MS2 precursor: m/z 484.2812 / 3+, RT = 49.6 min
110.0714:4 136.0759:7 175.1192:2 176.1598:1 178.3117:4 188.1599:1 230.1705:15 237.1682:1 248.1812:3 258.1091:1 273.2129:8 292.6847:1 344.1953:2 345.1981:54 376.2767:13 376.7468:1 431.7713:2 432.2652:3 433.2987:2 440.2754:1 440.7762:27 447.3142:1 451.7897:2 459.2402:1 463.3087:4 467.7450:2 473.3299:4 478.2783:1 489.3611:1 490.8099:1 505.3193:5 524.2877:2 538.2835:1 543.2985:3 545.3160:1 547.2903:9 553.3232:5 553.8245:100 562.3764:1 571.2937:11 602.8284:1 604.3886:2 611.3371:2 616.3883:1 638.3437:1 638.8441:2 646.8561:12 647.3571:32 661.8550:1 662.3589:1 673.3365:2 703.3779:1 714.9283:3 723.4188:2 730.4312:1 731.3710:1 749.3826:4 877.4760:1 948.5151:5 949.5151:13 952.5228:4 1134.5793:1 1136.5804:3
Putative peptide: no peptide assigned

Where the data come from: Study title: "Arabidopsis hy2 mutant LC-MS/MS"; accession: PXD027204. Sample origin: Arabidopsis thaliana. Enzymatic digestion was performed using trypsin. These are HCD spectra acquired on Orbitrap Fusion Lumos.